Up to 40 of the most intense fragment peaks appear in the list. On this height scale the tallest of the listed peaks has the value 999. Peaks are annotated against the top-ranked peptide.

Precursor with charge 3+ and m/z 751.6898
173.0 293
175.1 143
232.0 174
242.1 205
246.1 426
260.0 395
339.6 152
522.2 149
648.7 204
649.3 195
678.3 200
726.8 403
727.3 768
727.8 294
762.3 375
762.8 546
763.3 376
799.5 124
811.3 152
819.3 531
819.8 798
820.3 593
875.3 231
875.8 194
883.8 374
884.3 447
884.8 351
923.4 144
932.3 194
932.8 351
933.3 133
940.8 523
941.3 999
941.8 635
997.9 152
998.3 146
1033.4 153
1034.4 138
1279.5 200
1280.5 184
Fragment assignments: 175.1 is y1 +R | 246.1 is y2 +A | 522.2 is y4 +FE | 678.3 is y5 +R | 339.6 is y5++ | 648.7 is y10++ | 727.3 is y12++ +GV | 762.8 is y13++ +A | 819.8 is y14++ +N | 884.3 is y15++ +E | 941.3 is y16++ +N | 997.9 is y17++ +L | 173.0 is b2 +DG | 260.0 is b3 +S | 1033.4 is y8-NH3 | 1279.5 is y10-NH3 | 242.1 is b3-H2O | 232.0 is a3 | 1280.5 is y10-NH3 iso1
Peptide matches:
1. DGSLNENAGVFVEQDRFEAR: 99%
Calculated monoisotopic mass: 2252.0458 Da
Intensity explained: 50%
Bonds covered: 12 of 19
Neutral mass: 2252.048 Da
Stretches of unproven order: D1-G2, G9-V10, F11-D15, F17-E18

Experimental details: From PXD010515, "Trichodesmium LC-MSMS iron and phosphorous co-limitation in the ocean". Biological source: Trichodesmium erythraeum IMS101. Sample details: strain: IMS101. The digesting enzyme was trypsin. The mass spectrometer used for acquisition was Orbitrap Fusion. MS2 resolution: low (0.5 m/z tolerance).